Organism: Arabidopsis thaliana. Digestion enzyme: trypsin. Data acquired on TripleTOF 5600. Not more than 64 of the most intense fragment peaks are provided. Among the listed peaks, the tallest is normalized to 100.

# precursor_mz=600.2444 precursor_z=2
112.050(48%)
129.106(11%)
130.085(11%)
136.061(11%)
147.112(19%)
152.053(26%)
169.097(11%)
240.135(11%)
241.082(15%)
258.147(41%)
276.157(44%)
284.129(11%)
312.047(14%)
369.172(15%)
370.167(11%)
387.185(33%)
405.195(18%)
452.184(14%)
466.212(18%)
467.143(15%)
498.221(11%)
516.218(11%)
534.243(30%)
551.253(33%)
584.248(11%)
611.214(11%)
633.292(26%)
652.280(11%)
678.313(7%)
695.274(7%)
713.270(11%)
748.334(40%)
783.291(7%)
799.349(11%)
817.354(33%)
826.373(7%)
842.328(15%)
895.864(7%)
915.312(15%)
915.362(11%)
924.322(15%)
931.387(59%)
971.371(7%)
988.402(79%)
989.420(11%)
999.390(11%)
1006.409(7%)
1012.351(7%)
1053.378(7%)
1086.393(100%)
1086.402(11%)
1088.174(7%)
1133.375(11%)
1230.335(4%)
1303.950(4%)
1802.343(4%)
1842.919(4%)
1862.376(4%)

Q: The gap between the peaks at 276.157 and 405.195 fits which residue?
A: Taking the difference yields 129.038, in agreement with glutamate (E), residue mass 129.043.

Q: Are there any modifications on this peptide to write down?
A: Yes, the peptide has phosphorylation on S4.

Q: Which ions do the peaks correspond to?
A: 130.085: y1-17, 147.112: y1, 258.147: y2-18, 276.157: y2, 387.185: y3-18, 405.195: y3, 466.212: y8-98(2+), 534.243: y4, 551.253: prec-98(2+), 748.334: y6, 817.354: y7-98, 826.373: b8-98, 924.322: b8, 931.387: y8-98, 1012.351: y8-17, 1053.378: b9, 1086.402: y9

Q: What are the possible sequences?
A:
  IGNS[Phospho]DVEEEK (0.99)

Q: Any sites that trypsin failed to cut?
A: No.